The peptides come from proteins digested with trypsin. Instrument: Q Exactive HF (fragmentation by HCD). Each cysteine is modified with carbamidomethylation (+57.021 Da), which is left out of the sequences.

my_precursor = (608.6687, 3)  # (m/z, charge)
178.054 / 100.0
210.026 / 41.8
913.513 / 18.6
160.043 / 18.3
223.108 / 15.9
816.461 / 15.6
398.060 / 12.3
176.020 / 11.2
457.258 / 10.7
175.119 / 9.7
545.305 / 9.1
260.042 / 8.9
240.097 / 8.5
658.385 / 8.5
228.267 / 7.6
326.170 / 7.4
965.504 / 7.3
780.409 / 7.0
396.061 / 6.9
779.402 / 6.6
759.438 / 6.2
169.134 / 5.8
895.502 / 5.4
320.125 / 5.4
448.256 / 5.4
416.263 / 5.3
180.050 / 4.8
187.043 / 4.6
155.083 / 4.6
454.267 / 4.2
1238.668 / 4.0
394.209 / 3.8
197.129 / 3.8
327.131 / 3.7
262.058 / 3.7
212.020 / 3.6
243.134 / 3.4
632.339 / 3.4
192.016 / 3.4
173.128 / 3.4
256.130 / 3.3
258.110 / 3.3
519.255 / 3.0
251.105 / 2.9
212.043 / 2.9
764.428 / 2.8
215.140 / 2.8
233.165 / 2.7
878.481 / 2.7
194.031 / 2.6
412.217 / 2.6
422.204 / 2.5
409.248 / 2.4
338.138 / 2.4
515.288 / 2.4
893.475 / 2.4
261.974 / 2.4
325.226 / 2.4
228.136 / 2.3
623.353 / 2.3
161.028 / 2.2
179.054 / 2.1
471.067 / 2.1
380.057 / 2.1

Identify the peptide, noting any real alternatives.
EQSIKPVEPGTLEQLR [0.99]

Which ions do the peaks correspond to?
175.119 → y1
240.097 → b2-H2O
256.130 → internal PGT
258.110 → b2
325.226 → internal KPV
326.170 → internal PVE
327.131 → b3-H2O
416.263 → y3
448.256 → y8-H2O++
454.267 → internal KPVE
457.258 → y8++
545.305 → y4
658.385 → y5
759.438 → y6
764.428 → b7-H2O
816.461 → y7
893.475 → b8-H2O
895.502 → y8-H2O
913.513 → y8
1238.668 → y11
Further peaks fit a co-eluting peptide: SYSVFIQTDR (2+), giving b2 251.105, b3 338.138, y4 519.255, y5 632.339, y6 779.402, y8 965.504